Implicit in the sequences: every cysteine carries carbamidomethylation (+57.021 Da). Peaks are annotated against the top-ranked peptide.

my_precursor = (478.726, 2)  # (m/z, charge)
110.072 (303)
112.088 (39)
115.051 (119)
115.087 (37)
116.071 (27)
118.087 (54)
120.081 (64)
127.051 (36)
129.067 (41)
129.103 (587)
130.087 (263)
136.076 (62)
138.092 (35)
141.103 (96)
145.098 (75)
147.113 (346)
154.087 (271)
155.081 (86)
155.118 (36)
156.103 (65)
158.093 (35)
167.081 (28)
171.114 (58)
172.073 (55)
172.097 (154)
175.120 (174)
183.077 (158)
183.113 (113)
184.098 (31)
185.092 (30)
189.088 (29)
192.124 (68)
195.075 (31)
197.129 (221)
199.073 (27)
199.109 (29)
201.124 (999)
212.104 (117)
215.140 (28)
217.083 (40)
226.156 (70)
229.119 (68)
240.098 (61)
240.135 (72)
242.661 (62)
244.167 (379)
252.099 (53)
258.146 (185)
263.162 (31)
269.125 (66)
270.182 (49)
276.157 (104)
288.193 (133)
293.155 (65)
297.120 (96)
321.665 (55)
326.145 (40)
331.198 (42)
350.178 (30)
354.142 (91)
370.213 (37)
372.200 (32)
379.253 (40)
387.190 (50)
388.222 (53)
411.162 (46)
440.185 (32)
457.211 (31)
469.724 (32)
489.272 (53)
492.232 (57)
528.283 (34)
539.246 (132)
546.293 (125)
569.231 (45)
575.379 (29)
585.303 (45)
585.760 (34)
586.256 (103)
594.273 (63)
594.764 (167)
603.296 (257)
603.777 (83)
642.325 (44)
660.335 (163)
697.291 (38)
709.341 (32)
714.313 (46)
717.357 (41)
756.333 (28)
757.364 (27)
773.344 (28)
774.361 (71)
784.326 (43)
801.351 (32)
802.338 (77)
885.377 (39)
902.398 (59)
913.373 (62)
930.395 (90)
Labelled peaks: 129.103 y1-H2O+; 130.087 y1-NH3+; 147.113 y1+; 155.081 a2+; 172.073 int(GGG); 183.077 b2+; 212.104 a3+; 226.156 y2-H2O+; 240.098 b3+; 244.167 y2+; 269.125 a4+; 293.155 y7-H2O++; 297.120 b4+; 321.665 y8-H2O++; 326.145 a5+; 331.198 y3+; 350.178 y9-H2O++; 354.142 b5+; 370.213 y4-H2O+; 388.222 y4+; 411.162 b6+; 469.724 precursor-H2O++; 489.272 y5+; 528.283 y6-H2O+; 546.293 y6+; 569.231 b8+; 585.303 y7-H2O+; 642.325 y8-H2O+; 660.335 y8+; 717.357 y9+
Call: [-17.0265]-QAGGGGGTGSPK (secure, 99%)
Mods: cyclisation to pyroglutamate on the N-terminus
Formula: C38H61N13O16
Calculated monoisotopic mass: 955.4359 Da
Backbone bonds with an ion: 10 of 11
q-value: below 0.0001
Protein match: Laminin subunit beta-3 (LAMB3, Q13751)
Species: Homo sapiens
Residues the ladder does not order: Q1-A2

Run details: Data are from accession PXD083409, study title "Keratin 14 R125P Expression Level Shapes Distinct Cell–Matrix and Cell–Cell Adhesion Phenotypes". The sample analysed here came from Homo sapiens. Cells grown 72 h, crosslinked with DTBP, lysed in RIPA, cell bodies washed off, adhesion complexes scraped, acetone-precipitated, in-gel trypsin digested; nanoLC-MS/MS (UltiMate 3000, Q Exactive HF, 60 min gradient), Mascot/Scaffold spectral counting. Sample conditions: material: integrin adhesion complexes from keratinocytes; time: 72 h culture; extract: DTBP-crosslinked integrin adhesion complex isolation, in-gel trypsin digestion. Digestion of the proteins employed trypsin. Instrument for these spectra: Q Exactive HF.